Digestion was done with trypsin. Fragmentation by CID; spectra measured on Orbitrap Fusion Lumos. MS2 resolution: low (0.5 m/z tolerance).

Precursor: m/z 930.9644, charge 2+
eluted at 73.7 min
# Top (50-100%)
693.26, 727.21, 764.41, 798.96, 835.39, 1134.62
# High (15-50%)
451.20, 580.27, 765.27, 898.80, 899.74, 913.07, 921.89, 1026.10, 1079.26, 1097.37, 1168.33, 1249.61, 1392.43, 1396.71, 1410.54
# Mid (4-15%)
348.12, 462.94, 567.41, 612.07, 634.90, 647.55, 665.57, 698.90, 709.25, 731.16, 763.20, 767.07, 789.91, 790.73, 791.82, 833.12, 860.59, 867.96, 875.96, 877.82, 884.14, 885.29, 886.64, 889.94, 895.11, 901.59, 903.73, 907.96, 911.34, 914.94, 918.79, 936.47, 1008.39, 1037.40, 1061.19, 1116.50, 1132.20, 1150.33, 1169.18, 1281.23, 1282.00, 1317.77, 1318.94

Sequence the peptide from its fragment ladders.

From precursor m/z 930.9644 and charge 2+, the neutral mass comes to 1859.914 Da.

y-ion series, C-terminus onward, starting at 19.018 (water plus a proton):
y1 451.20: +432.18 = K(+304.21)
y2 580.27: +129.07 = E
y3 693.26: +112.99 = L/I
y4 764.41: +71.15 = A
y5 835.39: +70.98 = A
y6 936.47: +101.08 = T
y7 1037.40: +100.93 = T
y8 1134.62: +97.22 = P
y9 1249.61: +114.99 = D
y10 1396.71: +147.10 = possibly F, or M(+15.99)
MH+ minus the last y ion: 464.21 = residues left unassigned

Reading the b ions from the N-terminus, with a proton (1.007) as the start:
b? 612.07: +611.06 = residues left unassigned
b? 727.21: +115.14 = D
b? 1097.37: +370.16 = residues left unassigned
b? 1168.33: +70.96 = A
b? 1410.54: +242.21 = a gap that could be E + L/I, or N + Q
From the final b ion to the full peptide (MH+, water subtracted): 432.37 = K(+304.21)

Sequence with mass gaps: (464.21 Da)(147.10 Da)DPTTAALEK(+304.21). Mass does not tell L from I, so L stands for either.

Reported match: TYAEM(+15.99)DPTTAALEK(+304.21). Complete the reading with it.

Gap 464.21 -> TYAE (464.191)
Gap 147.10 -> M(+15.99) (147.035)
Total: 1859.915 Da calculated, 1859.914 Da from the precursor.

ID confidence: high
Fragment matches: y1 451.20, y2 580.27, b5 612.07, y3 693.26, y10(2+) 698.90, b6-H2O 709.25, b6 727.21, y4 764.41, y4 iso1 765.27, y12-H2O(2+) 789.91, y12(2+) 798.96, y5 835.39, parent-H2O(2+) 921.89, y6 936.47, b9-H2O 1008.39, y7 1037.40, b10-H2O 1079.26, b10 1097.37, y8-H2O 1116.50, y8 1134.62, b11-H2O 1150.33, b11 1168.33, b11 iso1 1169.18, y9 1249.61, b13-H2O 1392.43, y10 1396.71, b13 1410.54